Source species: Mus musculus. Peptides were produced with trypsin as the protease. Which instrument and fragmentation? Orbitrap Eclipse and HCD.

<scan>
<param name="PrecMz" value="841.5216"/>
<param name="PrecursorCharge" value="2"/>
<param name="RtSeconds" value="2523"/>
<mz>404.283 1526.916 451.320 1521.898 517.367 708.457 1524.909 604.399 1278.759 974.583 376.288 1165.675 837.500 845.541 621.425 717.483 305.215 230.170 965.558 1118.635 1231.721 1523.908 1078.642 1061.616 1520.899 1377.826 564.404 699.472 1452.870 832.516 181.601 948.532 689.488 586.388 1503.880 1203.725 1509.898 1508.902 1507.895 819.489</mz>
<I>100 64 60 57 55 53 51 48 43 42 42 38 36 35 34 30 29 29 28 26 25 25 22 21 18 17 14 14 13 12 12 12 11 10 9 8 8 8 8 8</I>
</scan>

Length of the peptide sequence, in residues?
Peptide length = 10 residues.

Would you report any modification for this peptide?
Yes, this peptide has a TMTpro tag on the N-terminus and a TMTpro tag on K10.

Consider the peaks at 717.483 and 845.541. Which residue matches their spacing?
That is a gap of 128.058, so it matches glutamine (Q) (residue mass 128.059).

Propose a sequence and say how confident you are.
(tmtpro)-VLSLQESGLK(tmtpro) - 99%

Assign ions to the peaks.
* 451.32 = y1
* 564.40 = y2
* 621.43 = y3
* 708.46 = y4
* 837.50 = y5
* 965.56 = y6
* 1078.64 = y7
* 1165.68 = y8
* 1278.76 = y9
* 404.28 = b1
* 517.37 = b2
* 604.40 = b3
* 717.48 = b4
* 845.54 = b5
* 974.58 = b6
* 1061.62 = b7
* 1118.64 = b8
* 1231.72 = b9
* 819.49 = y5-H2O
* 948.53 = y6-NH3
* 586.39 = b3-H2O
* 699.47 = b4-H2O
* 376.29 = a1
* 689.49 = a4
* 1203.73 = a9
* 832.52 = parent-H2O++
* 305.22 = intact tag